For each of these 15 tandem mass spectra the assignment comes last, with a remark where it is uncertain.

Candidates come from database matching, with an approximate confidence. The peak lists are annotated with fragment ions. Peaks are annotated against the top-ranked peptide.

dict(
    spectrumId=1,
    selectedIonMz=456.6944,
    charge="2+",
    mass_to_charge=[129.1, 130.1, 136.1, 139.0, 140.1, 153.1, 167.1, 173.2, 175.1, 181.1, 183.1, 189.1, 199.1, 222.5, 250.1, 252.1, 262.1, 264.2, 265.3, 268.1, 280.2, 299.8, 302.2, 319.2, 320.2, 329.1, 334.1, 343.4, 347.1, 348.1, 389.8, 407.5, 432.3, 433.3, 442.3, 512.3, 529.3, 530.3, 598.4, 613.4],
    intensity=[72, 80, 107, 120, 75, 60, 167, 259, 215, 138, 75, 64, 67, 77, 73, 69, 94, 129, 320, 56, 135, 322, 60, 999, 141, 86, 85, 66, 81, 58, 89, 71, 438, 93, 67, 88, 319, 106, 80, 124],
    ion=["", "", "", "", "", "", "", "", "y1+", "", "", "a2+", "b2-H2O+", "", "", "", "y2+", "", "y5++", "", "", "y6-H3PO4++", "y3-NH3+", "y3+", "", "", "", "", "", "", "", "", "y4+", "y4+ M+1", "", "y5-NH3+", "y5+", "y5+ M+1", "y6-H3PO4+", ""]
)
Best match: ESS[+79.9663]PLGSR
P(correct): 0.90
Other possibilities: ES[+79.9663]SPLGSR (confidence 0.10)
Monoisotopic mass: 911.3750 Da | Backbone bonds with an ion: 5 of 7

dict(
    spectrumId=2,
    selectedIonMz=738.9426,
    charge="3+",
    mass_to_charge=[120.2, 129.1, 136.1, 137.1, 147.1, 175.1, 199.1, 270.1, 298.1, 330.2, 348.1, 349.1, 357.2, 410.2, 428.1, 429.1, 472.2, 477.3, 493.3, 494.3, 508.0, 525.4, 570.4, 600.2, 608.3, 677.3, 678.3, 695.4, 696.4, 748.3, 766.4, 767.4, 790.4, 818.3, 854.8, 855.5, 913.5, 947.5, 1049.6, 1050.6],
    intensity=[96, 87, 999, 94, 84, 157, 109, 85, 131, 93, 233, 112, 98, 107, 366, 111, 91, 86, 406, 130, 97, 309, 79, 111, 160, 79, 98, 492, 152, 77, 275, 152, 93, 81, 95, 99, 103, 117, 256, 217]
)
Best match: unassigned

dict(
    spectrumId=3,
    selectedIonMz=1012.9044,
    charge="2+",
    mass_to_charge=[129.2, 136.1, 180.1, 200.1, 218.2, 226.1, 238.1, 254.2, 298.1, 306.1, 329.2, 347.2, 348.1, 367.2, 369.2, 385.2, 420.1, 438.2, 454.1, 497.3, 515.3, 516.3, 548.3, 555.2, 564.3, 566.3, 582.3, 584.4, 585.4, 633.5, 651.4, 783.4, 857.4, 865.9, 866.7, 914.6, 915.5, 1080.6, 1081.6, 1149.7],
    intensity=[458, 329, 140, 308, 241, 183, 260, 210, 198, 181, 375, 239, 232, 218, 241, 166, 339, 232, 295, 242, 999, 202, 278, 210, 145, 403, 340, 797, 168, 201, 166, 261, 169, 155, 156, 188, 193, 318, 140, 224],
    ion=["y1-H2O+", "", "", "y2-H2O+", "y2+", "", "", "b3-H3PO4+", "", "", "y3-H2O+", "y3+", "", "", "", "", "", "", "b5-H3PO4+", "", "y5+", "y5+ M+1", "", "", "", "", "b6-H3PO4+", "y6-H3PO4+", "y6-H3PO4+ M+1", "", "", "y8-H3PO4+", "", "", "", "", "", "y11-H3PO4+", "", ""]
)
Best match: S[+79.9663]PSEAKS[+79.9663]PAEAKS[+79.9663]PAEAK
P(correct): 0.75
Other possibilities: SPS[+79.9663]EAKS[+79.9663]PAEAKS[+79.9663]PAEAK (confidence 0.20)

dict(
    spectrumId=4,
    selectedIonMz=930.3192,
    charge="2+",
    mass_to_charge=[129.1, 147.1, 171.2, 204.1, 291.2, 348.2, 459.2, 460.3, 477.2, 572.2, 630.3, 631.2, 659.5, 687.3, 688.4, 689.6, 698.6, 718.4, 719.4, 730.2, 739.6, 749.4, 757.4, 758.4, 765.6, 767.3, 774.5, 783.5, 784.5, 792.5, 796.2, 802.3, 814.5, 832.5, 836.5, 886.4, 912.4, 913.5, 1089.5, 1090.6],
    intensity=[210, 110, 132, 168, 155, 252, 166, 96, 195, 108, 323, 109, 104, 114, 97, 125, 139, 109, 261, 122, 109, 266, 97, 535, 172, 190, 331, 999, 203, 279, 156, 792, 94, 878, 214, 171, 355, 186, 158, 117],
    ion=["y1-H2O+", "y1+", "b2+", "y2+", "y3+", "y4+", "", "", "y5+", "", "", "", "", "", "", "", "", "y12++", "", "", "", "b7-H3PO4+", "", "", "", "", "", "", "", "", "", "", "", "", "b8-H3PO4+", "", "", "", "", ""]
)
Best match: VAS[+79.9663]SERHSS[+79.9663]S[+79.9663]DEGSGK
P(correct): 0.25
Other possibilities: VAS[+79.9663]SERHS[+79.9663]S[+79.9663]SDEGSGK (confidence 0.15); VAS[+79.9663]SERHS[+79.9663]SS[+79.9663]DEGSGK (confidence 0.15); VASSERHS[+79.9663]S[+79.9663]S[+79.9663]DEGSGK (confidence 0.10)

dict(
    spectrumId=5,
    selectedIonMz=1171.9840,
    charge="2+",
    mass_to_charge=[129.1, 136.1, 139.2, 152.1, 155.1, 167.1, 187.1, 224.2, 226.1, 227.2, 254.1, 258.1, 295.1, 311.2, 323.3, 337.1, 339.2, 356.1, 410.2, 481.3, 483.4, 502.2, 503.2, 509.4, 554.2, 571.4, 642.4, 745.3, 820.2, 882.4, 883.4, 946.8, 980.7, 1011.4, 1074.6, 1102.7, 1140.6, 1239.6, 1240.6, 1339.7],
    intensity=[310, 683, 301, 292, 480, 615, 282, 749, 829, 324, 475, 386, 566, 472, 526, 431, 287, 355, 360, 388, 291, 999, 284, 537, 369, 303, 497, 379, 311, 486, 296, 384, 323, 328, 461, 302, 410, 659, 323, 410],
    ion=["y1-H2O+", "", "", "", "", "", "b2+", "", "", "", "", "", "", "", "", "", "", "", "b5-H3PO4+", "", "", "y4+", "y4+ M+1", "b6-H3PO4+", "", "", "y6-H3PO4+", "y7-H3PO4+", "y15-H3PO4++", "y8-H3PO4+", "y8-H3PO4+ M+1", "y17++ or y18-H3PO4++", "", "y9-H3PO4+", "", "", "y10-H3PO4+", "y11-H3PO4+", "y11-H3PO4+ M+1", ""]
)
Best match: SVS[+79.9663]PGVTQAVVEEHCAS[+79.9663]PEEK
P(correct): 0.85
Other possibilities: SVSPGVT[+79.9663]QAVVEEHCAS[+79.9663]PEEK (confidence 0.10); S[+79.9663]VSPGVTQAVVEEHCAS[+79.9663]PEEK (confidence 0.05)
Monoisotopic mass: 2341.9539 Da | Backbone bonds with an ion: 2 of 20

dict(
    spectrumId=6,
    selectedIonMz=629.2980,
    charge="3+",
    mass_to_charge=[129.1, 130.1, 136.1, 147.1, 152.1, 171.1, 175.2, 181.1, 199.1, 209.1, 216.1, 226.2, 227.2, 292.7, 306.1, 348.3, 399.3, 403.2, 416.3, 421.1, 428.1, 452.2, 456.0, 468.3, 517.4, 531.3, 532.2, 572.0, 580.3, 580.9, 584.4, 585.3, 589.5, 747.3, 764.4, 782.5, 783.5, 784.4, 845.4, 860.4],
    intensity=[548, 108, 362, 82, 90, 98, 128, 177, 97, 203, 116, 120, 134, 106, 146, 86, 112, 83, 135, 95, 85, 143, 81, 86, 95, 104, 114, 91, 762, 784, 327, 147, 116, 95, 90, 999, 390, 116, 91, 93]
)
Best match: unidentified

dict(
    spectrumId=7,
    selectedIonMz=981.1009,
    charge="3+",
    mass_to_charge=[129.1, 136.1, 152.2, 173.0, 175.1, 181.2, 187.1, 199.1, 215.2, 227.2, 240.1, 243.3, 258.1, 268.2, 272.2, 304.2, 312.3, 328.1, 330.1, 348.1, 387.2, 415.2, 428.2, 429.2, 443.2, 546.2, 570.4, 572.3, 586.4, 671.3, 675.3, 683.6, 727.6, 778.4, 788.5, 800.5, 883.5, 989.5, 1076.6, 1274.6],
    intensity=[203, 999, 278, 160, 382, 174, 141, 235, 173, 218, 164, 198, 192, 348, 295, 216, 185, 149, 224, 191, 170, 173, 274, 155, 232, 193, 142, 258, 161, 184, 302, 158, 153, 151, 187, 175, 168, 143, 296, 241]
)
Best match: unassigned

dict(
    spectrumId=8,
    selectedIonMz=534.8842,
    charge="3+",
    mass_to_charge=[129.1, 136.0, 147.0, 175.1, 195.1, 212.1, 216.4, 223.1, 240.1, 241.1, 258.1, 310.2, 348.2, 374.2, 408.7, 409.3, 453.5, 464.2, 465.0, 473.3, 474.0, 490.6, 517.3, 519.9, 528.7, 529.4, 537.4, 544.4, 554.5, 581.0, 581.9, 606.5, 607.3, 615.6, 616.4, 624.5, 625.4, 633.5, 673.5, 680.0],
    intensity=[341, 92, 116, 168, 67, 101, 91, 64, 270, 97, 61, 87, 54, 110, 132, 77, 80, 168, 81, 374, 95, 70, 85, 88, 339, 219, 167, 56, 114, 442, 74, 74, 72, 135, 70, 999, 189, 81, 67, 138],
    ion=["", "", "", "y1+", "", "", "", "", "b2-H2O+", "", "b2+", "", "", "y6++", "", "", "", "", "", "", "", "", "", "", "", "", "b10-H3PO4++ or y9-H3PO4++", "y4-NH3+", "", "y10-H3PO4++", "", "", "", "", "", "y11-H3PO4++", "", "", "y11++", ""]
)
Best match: EQSSQES[+79.9663]GEETRR
P(correct): 0.95
Monoisotopic mass: 1601.6319 Da | Backbone bonds with an ion: 3 of 12

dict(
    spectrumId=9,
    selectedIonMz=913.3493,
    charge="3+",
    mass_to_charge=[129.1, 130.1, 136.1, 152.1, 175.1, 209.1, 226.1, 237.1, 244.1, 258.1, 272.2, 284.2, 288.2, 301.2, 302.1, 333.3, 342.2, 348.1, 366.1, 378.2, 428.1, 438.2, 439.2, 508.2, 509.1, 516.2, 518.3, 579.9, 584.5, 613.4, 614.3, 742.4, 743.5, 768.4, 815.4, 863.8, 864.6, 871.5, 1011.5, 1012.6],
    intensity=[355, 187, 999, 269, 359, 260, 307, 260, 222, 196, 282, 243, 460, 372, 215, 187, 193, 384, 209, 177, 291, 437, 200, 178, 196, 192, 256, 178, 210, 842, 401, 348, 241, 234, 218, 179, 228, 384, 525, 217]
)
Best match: no peptide assigned

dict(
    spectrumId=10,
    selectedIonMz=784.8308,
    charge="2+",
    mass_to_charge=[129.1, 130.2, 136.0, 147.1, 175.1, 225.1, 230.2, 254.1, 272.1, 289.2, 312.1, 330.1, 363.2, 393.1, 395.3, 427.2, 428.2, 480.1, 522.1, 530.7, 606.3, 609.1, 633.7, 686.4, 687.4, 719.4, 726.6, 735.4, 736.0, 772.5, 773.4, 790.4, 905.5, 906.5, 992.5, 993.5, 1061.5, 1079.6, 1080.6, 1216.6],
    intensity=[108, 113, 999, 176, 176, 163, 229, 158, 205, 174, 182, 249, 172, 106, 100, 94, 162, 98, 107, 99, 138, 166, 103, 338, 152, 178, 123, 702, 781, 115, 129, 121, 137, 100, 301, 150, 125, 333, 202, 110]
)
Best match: unidentified

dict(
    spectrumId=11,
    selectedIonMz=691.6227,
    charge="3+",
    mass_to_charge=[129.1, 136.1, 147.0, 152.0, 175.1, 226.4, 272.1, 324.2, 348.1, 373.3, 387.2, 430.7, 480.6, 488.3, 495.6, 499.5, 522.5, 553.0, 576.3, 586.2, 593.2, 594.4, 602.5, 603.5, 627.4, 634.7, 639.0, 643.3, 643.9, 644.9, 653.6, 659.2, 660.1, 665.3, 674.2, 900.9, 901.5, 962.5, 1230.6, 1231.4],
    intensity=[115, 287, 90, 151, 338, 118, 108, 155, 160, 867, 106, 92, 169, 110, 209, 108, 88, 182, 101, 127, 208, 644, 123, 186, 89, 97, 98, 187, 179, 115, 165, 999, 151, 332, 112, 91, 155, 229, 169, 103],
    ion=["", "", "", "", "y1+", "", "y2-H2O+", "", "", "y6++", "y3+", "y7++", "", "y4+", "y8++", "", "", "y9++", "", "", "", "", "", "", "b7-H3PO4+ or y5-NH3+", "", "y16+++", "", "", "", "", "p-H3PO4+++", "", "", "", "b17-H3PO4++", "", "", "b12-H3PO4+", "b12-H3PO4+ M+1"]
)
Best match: ASVRGSS[+79.9663]EDDEDTRTPDR
P(correct): 0.40
Other possibilities: AS[+79.9663]VRGSSEDDEDTRTPDR (confidence 0.30); ASVRGS[+79.9663]SEDDEDTRTPDR (confidence 0.30)

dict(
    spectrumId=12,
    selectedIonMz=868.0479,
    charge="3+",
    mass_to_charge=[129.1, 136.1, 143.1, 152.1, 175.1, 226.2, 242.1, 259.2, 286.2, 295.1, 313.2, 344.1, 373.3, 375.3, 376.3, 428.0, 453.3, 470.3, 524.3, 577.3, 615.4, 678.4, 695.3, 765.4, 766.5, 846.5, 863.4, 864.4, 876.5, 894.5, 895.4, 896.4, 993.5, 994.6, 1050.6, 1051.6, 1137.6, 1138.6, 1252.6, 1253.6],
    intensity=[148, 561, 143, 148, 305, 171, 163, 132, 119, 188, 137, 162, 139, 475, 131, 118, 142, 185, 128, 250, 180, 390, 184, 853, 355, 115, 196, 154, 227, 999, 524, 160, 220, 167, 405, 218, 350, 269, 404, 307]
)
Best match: no confident match

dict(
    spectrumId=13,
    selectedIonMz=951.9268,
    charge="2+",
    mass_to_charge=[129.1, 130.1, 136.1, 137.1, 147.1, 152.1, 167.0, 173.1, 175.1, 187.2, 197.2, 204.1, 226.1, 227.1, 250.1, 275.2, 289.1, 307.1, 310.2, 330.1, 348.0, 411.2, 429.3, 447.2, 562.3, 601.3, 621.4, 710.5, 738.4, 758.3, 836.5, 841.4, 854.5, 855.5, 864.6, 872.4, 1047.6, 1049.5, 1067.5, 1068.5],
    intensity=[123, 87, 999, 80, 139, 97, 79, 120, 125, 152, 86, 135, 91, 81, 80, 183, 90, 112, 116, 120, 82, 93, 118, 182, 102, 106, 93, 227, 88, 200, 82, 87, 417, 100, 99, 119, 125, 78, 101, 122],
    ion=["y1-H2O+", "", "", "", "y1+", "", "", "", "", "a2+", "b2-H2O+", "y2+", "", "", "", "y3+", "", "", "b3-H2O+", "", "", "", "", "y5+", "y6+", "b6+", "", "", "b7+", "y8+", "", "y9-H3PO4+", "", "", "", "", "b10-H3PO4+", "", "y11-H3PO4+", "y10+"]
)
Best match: LTLSEGHPET[+79.9663]PVDGDAGK
P(correct): 0.98
Monoisotopic mass: 1901.8408 Da | Backbone bonds with an ion: 9 of 17

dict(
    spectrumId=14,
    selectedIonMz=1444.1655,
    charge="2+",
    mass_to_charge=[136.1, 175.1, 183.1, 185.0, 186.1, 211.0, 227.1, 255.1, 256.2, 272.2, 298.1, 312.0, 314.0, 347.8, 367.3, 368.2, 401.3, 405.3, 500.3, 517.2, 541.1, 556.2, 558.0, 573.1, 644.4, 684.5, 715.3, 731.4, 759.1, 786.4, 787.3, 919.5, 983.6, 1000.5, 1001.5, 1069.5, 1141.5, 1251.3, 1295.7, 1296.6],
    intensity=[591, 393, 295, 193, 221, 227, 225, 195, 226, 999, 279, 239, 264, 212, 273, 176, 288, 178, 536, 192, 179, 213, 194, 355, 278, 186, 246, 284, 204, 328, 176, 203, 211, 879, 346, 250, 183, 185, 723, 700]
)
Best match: no confident match

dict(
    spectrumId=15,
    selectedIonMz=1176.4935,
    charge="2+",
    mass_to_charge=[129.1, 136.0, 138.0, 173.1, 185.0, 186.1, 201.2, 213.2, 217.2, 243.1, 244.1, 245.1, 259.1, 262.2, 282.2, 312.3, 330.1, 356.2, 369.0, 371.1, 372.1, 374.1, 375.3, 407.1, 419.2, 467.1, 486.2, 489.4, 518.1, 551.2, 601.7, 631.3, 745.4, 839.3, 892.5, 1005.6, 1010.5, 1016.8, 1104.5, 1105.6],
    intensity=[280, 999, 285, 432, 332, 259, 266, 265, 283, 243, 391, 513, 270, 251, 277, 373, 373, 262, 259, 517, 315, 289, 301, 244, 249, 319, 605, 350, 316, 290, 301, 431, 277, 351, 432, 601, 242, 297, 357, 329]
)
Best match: none found

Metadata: Organism of origin: Mus musculus. The instrument used was Orbitrap Fusion Lumos. Expect fragment mass errors of up to 0.5 m/z.